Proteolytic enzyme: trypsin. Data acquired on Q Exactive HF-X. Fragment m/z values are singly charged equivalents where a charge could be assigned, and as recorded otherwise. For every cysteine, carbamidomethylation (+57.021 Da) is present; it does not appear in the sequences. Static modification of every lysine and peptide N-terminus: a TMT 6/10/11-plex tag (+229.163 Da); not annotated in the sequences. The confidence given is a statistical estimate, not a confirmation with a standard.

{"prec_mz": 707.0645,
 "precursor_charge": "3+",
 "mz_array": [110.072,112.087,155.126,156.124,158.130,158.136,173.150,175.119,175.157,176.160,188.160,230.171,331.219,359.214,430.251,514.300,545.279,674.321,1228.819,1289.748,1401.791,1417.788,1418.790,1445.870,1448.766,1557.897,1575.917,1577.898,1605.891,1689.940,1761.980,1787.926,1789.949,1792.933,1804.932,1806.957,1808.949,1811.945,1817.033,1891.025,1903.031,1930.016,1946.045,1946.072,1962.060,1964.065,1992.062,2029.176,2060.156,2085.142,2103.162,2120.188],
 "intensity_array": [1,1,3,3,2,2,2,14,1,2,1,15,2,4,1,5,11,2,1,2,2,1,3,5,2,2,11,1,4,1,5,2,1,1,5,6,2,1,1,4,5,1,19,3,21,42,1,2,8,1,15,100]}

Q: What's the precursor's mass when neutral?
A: Applying (m/z − 1.00728) × 3 yields 2118.172 Da.

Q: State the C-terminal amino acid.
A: Arginine, i.e. R.

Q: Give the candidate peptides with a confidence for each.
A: EADEGCKKPLER [near certain, 99%]

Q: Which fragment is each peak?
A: 112.09 is imm. R-NH3; 175.12 is y1; 230.17 is whole tag; 331.22 is a1; 359.21 is b1; 430.25 is b2; 514.30 is y4; 545.28 is b3; 674.32 is b4; 1228.82 is y6; 1445.87 is y8; 1557.90 is y9-NH3; 1577.90 is a8; 1605.89 is b8; 1689.94 is y10

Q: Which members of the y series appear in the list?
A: y1, y4, y6, y8 and y10.

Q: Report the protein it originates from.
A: Regulation of nuclear pre-mRNA domain-containing protein 1B (RPRD1B, Q9NQG5), residues 95 to 106.